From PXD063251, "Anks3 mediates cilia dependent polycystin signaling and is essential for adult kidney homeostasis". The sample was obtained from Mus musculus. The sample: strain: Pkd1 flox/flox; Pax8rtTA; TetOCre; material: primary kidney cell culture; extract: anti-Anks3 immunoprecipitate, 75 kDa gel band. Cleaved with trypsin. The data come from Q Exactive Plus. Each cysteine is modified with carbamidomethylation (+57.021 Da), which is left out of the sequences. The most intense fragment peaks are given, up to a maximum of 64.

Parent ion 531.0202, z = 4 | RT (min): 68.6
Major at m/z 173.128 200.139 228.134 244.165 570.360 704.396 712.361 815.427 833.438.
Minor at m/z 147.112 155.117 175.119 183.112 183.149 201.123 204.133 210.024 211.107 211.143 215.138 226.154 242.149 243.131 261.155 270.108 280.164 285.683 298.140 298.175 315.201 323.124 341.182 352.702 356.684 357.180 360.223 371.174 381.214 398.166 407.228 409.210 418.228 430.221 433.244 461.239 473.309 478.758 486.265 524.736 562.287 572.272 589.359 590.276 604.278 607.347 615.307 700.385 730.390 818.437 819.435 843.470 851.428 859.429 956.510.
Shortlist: {"APGDVHSGKPTCALCPLVGGK": 0.90}
Molecular formula: C90H149N27O28S2
Precursor error: +0.5 ppm
Matched intensity: 13%
Bond coverage: 9 of 20
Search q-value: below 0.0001
Protein: E3 ubiquitin-protein ligase TRIM56 (Trim56, Q80VI1)
Peak annotations: {"570.360": "y6", "261.155": "y3", "360.223": "y4", "147.112": "y1", "730.390": "y7", "604.278": "b12^2+", "204.133": "y2", "843.470": "y8", "285.683": "y6^2+", "473.309": "y5"}
Probably mixed in: SLFPEGNPAK (2+, m/z 530.28): b2 201.123, y3 315.201, y5 486.265, y6 615.307, y7 712.361, y8 859.429